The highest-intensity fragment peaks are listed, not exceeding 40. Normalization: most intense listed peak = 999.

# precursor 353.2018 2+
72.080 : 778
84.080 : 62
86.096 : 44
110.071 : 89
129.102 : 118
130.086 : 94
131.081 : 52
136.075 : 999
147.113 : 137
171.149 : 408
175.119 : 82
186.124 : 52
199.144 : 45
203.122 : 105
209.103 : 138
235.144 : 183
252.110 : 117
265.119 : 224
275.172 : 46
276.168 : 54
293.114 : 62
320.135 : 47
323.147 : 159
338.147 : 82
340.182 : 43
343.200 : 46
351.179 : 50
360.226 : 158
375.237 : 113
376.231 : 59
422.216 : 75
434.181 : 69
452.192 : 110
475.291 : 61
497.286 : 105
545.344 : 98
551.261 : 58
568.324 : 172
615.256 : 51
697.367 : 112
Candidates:
1. MVVTGAK 0.85
PTMs: none
Elemental formula: C30H56N8O9S
Precursor mass error: -0.1 ppm
Cleavages seen: 3 of 6
Order taken from the database: M1-V2, V3-T4, G5-A6
Assigned peaks:
- 72.080: V immonium
- 84.080: K-17 immonium
- 129.102: y1-18
- 130.086: y1-17
- 147.113: y1
- 203.122: a2
- 275.172: y3
- 475.291: y5

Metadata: Sample details: organism: Saccharomyces cerevisiae. Enzyme used for proteolysis: trypsin. Precursors were fragmented using HCD.